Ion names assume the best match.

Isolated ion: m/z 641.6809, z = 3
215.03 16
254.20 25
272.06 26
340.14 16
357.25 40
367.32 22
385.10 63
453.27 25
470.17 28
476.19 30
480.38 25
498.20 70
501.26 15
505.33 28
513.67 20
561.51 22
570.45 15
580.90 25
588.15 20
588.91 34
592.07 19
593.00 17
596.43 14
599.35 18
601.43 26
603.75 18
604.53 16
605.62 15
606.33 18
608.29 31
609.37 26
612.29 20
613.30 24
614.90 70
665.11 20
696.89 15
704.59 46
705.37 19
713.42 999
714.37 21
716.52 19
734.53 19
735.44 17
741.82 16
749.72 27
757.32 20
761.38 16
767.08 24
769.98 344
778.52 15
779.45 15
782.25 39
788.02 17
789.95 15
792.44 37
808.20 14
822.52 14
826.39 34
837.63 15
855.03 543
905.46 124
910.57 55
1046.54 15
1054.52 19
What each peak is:
  713.42 y12^2+
  769.98 y13^2+ +L
  826.39 y14^2+ +L
  855.03 y15^2+ +G
  905.46 y16^2+ +T
  272.06 b3 +ITG
  385.10 b4 +L
  498.20 b5 +L
  612.29 y5-17
Proposed sequence: ITGLLPVNNEDQQTPKR, 99%
Bond coverage: 5 of 16
Protein match: Centriolar coiled-coil protein of 110 kDa (Ccp110, Q7TSH4)
Precursor neutral mass: 1922.021 Da

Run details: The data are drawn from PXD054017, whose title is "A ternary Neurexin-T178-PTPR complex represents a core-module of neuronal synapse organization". The study covers Mus musculus and Rattus norvegicus. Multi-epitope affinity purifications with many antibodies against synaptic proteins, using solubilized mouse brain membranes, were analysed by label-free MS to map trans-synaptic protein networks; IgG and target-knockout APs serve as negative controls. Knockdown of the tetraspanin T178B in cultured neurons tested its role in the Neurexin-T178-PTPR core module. Sample conditions: material: brain membrane fraction; treatment: affinity purification with anti-NRX3; method: Orbitrap Elite, CID top10. Enzymatic digestion was performed using trypsin. MS2 resolution: low (0.5 m/z tolerance).